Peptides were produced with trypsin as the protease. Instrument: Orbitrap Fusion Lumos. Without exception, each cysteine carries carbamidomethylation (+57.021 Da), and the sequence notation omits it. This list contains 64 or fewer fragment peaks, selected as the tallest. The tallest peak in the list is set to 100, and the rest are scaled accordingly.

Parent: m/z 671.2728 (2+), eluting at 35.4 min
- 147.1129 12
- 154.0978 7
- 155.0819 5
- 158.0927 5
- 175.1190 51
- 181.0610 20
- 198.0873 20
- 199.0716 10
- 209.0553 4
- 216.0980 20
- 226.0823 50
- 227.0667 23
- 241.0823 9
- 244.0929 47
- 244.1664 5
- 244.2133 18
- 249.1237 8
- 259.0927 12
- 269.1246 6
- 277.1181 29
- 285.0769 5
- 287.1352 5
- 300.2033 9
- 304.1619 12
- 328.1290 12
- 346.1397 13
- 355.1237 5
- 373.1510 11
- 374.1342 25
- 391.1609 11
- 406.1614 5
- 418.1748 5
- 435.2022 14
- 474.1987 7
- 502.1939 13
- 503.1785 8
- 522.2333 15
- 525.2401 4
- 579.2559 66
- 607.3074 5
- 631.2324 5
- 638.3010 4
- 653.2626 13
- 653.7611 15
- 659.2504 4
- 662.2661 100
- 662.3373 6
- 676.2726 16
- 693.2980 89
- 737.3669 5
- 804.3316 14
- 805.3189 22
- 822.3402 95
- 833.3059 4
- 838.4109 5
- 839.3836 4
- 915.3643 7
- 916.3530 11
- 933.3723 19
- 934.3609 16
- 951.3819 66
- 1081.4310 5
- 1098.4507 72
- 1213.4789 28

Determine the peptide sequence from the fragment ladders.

Given a precursor m/z of 671.2728 and a charge of 2+, the neutral mass equals 1340.531 Da.

y fragments, read from the C-terminus, starting with one water and one proton (19.018):
y1 175.1190: +156.1012 = R
y2 304.1619: +129.0429 = E
y3 435.2022: +131.0403 = M
y4 522.2333: +87.0311 = S
y5 579.2559: +57.0226 = G
y6 693.2980: +114.0421 = N
y7 822.3402: +129.0422 = E
y8 951.3819: +129.0417 = E
y9 1098.4507: +147.0688 = F
y10 1213.4789: +115.0282 = D
The whole peptide (MH+) lies 128.06 above the last y ion, matching Q

Here is the b series, read from the N-terminus and starting from a proton (1.007):
b2 244.0929: +243.0856 = a gap, perhaps D + Q, or E + N, or G + W
b3 391.1609: +147.0680 = F

Peptide match QDFEENGSMER; calc. mass 1340.530 Da.

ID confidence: 0.99
Assignments: 158.0927 = y1-NH3; 175.1190 = y1; 216.0980 = a2; 226.0823 = b2-H2O; 227.0667 = b2-NH3; 241.0823 = int(EE-H2O); 244.0929 = b2; 249.1237 = int(FE-CO); 259.0927 = int(EE); 277.1181 = int(FE); 287.1352 = y2-NH3; 304.1619 = y2; 373.1510 = b3-H2O; 374.1342 = b3-NH3; 391.1609 = b3; 406.1614 = int(FEE); 418.1748 = y3-NH3; 435.2022 = y3; 502.1939 = b4-H2O; 503.1785 = b4-NH3; 522.2333 = y4; 579.2559 = y5; 631.2324 = b5-H2O; 662.2661 = parent-H2O++; 676.2726 = y6-NH3; 693.2980 = y6; 804.3316 = y7-H2O; 805.3189 = y7-NH3; 822.3402 = y7; 933.3723 = y8-H2O; 934.3609 = y8-NH3; 951.3819 = y8; 1081.4310 = y9-NH3; 1098.4507 = y9; 1213.4789 = y10